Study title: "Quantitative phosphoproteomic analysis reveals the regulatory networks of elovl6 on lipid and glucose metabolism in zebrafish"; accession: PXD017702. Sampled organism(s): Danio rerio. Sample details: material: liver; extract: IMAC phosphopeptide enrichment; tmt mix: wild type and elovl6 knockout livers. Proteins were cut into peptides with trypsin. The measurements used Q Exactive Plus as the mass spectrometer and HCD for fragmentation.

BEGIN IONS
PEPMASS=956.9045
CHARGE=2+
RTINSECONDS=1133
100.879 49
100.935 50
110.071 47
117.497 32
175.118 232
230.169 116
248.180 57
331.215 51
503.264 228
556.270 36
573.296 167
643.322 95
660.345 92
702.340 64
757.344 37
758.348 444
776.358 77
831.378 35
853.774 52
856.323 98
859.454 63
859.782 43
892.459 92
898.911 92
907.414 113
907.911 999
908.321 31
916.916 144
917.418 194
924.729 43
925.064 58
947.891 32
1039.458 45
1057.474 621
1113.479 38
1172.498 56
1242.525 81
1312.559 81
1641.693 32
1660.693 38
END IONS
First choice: (tmt)-TGDAS(ph)DPEEEPVSDR
Conf.: 99%
Calculated mass: 1911.7938 Da | Error: +0.3 ppm | Share of listed intensity explained: 71% | Cleavages seen: 8 of 14 | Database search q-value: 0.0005 | Protein: Serine/threonine-protein phosphatase 6 regulatory subunit 3 isoform X1 (ppp6r3, A0AC58IUF1) | Protein positions: 798-812 | Species: Danio rerio
Marked peaks:
175.12 → y_1
230.17 → cleaved tag
331.22 → b_1
503.26 → b_3
556.27 → y_5-NH3
573.30 → y_5
643.32 → b_5-H3PO4
702.34 → y_6
758.35 → b_6-H3PO4
831.38 → y_7
856.32 → b_6
907.91 → parent-H3PO4²⁺
947.89 → parent-H2O²⁺
1039.46 → y_9-H2O
1057.47 → y_9
1113.48 → b_9-H3PO4
1172.50 → y_10
1242.53 → b_10-H3PO4
1312.56 → y_12-H3PO4